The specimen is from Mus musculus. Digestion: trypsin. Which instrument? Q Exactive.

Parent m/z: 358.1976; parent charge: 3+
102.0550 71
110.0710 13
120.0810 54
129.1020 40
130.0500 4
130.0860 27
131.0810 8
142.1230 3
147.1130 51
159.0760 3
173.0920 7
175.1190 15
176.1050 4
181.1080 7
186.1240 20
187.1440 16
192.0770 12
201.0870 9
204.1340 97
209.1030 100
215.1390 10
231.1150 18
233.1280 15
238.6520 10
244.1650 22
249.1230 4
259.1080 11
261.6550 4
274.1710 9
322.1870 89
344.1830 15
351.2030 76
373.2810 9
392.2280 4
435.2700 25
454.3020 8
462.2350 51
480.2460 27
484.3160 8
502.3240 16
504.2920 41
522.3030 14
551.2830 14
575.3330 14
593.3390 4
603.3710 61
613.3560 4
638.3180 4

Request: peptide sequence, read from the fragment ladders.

Precursor m/z 358.1976 at 3+ works out to 1071.571 Da neutral mass.

Reading from the C-terminal end, the y series starts at water plus a proton (19.018):
y1 147.1130: +128.0952 = K
y2 204.1340: +57.0210 = G
y3 351.2030: +147.0690 = F
y4 480.2460: +129.0430 = E
y5 551.2830: +71.0370 = A
y6 638.3180: +87.0350 = S
What remains between the final y ion and the whole peptide (MH+)? 434.26 = an open gap

Starting from a proton (1.007), the b series reads from the N-terminus:
b2 209.1030: +208.0957 = perhaps A + H (order unknown)
b3 322.1870: +113.0840 = L/I
b4 435.2700: +113.0830 = L/I
b5 522.3030: +87.0330 = S
b6 593.3390: +71.0360 = A

That gives [208.0957]LLSAEFGK; these steps do not settle the rest. L is written for L/I.

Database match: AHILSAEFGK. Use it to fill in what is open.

AH accounts for the 208.0957 gap (calc. 208.096).
Total: 1071.571 Da calculated, 1071.571 Da from the precursor.

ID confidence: high
Ion assignments: b2 = 209.1030; y2 = 204.1340; b3 = 322.1870; y3 = 351.2030; Imm-E = 102.0550; Imm-F = 120.0810; y1 = 147.1130; y4-H2O = 462.2350; b5-H2O = 504.2920; y1-H2O = 129.1020; y1-NH3 = 130.0860; y4 = 480.2460; b4 = 435.2700; y2-H2O = 186.1240; b5 = 522.3030; y5 = 551.2830; b6-H2O = 575.3330; Imm-H = 110.0710; internal AE = 201.0870; internal SA-CO = 131.0810; internal AE-CO = 173.0920; a2 = 181.1080; y3(2+) = 176.1050; b5(2+) = 261.6550; b6 = 593.3390; y6 = 638.3180; internal SA = 159.0760